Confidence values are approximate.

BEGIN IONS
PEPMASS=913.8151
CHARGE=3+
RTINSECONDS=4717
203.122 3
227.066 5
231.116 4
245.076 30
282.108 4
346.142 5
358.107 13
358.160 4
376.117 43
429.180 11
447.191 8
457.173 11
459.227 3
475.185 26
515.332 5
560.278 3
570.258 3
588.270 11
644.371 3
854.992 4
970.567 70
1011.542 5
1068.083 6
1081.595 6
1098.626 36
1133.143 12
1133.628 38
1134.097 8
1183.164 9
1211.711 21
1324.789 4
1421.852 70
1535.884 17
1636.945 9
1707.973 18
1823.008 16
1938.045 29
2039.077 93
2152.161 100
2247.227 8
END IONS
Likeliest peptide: EDMVILTDDATNPLLQPTKENILR, probability 0.99
Theoretical neutral mass: 2738.4160 Da; Precursor error: +2.7 ppm; Backbone bonds with an ion: 17 of 23; Protein: Peptidase C14 caspase domain-containing protein (SMACR_00281, A0A8S9A945); Position in protein: 208-231; Organism: Sordaria macrospora; Observed mass: 2738.423 Da; Residues whose order the peaks leave open: E1-D2, P17-K19, N21-R24
Peak labels:
* 515.332 = y4
* 644.371 = y5
* 970.567 = y8
* 1098.626 = y9
* 1211.711 = y10
* 1324.789 = y11
* 1421.852 = y12
* 1535.884 = y13
* 1636.945 = y14
* 1707.973 = y15
* 1823.008 = y16
* 1938.045 = y17
* 2039.077 = y18
* 2152.161 = y19
* 245.076 = b2
* 376.117 = b3
* 475.185 = b4
* 588.270 = b5
* 1081.595 = y9-NH3
* 1011.542 = y18-NH3 2+
* 1068.083 = y19-NH3 2+
* 2247.227 = y20-H2O
* 227.066 = b2-H2O
* 358.107 = b3-H2O
* 457.173 = b4-H2O
* 570.258 = b5-H2O
* 447.191 = a4
* 560.278 = a5
* 203.122 = int. MV-CO
* 231.116 = int. MV
* 346.142 = int. DMV
* 459.227 = int. DMVI

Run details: Sample origin: Sordaria macrospora. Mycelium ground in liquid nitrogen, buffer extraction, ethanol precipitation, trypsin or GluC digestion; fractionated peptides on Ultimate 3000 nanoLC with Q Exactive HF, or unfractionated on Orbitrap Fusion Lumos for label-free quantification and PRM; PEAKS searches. Experimental condition: strain: R19027 (wild type); genotype: wild type; genome: PRJNA391581; material: mycelium; time: 7 days; medium: BMM liquid medium; method: trypsin digestion, pH 8. The proteins underwent trypsin digestion.